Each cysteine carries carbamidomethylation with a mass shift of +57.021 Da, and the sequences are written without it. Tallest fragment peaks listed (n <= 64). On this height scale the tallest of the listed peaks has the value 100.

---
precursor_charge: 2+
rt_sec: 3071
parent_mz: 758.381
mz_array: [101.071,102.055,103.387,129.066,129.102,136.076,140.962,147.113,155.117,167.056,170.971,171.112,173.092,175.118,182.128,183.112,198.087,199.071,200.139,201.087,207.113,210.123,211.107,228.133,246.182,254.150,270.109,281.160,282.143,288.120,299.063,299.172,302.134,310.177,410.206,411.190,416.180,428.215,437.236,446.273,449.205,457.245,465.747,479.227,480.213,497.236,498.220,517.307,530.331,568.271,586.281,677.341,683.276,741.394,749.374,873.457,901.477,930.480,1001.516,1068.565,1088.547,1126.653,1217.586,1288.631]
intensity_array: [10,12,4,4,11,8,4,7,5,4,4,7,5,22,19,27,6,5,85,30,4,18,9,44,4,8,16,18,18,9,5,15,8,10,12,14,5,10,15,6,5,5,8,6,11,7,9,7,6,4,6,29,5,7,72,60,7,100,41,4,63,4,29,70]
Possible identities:
- QVAESAGPVCASALR	99%
Modifications: only the fixed ones
Elemental formula: C62H106N20O22S
Theoretical neutral mass: 1514.7511 Da
Cleavages seen: 10 of 14
Organism: Marchantia polymorpha
Stretches of unproven order: Q1-V2, P8-V9, S12-L14
Assigned peaks: 101.071: a(1); 102.055: E immonium; 129.066: int. AG; 171.112: int. VA; 173.092: int. AE-CO; 175.118: y(1); 200.139: a(2); 201.087: int. AE; 210.123: b(2)-H2O; 211.107: b(2)-NH3; 228.133: b(2); 254.150: int. GPV; 270.109: int. AES-H2O; 281.160: b(3)-H2O; 282.143: b(3)-NH3; 288.120: int. AES; 299.172: b(3); 410.206: b(4)-H2O; 411.190: b(4)-NH3; 428.215: b(4); 437.236: y(8)++; 446.273: y(4); 465.747: y(9)++; 497.236: b(5)-H2O; 498.220: b(5)-NH3; 517.307: y(5); 568.271: b(6)-H2O; 586.281: b(6); 677.341: y(6); 749.374: precursor-H2O++; 873.457: y(8); 930.480: y(9); 1001.516: y(10); 1088.547: y(11); 1217.586: y(12); 1288.631: y(13)

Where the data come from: The origin of the sample is Marchantia polymorpha. Sample details: run type: fraction series; material: thallus with rhizoids; pooled conditions: Tak-1, Tak-2, Mpfer-1, Mpmri-1; extract: strong cation exchange fractionation; fraction: SCX fraction 5. Proteolytic enzyme: trypsin. Fragment spectra were generated by HCD and measured on Q Exactive Plus.